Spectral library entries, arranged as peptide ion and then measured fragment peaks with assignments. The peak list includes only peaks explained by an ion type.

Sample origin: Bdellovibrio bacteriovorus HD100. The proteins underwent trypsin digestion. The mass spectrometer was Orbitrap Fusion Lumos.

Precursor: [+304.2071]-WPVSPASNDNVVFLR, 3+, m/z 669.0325
BEGIN PEAKS
[120.081,31] immonium F
[175.119,81] y1
[435.270,14] y3
[463.298,25] a1
[491.294,100] b1
[534.341,21] y4
[687.415,30] b3
[747.450,30] y6
[756.440,13] b4-18
[774.447,29] b4
[862.478,17] y7
[1063.552,33] y9
[1134.590,22] y10
[1231.640,26] y11
END PEAKS
How sure: very high

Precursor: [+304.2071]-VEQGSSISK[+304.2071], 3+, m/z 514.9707
BEGIN PEAKS
[305.214,27] whole tag
[404.283,39] b1
[451.320,68] y1
[533.331,51] b2
[538.352,100] y2
[661.382,19] b3
[718.404,29] b4
[787.427,12] b5-18
[874.456,27] b6-18
[892.471,14] b6
END PEAKS
How sure: very high

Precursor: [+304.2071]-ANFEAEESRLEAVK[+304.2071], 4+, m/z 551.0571
BEGIN PEAKS
[120.081,40] immonium F
[305.214,63] whole tag
[376.253,22] b1
[451.319,64] y1
[490.294,100] b2
[553.844,21] y7^2
[609.365,20] a3
[618.366,32] y8^2
[637.362,55] b3
[673.881,15] y9-18^2
[682.888,33] y9^2
[718.406,85] y10^2
[766.402,18] b4
[790.898,24] b11^2
END PEAKS
How sure: very high

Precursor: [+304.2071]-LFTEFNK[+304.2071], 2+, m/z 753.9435
BEGIN PEAKS
[305.214,43] whole tag
[390.303,42] a1
[418.298,100] b1
[451.319,42] y1
[537.372,8] a2
[548.336,7] y2-17
[565.364,96] b2
[666.415,31] b3
[712.431,53] y3
[744.940,6] parent-18^2
[745.435,11] parent-17^2
[767.461,10] a4
[777.448,10] b4-18
[795.457,66] b4
[841.473,26] y4
[914.532,11] a5
[942.521,72] b5
[1028.570,7] a6
[1056.565,29] b6
[1089.589,48] y6
END PEAKS
How sure: very high

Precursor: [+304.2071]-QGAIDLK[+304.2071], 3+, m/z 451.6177
BEGIN PEAKS
[201.123,16] internal ID-28
[229.118,9] internal ID
[282.706,3] y2^2
[305.215,9] whole tag
[405.279,4] a1
[433.273,20] b1
[434.292,4] y1-17
[490.294,75] b2
[533.336,27] a3
[544.305,3] b3-17
[561.332,100] b3
[564.404,28] y2
[646.419,2] a4
[661.421,4] y3-18
[674.416,8] b4
[679.431,31] y3
[789.443,34] b5
[792.516,3] y4
END PEAKS
How sure: very high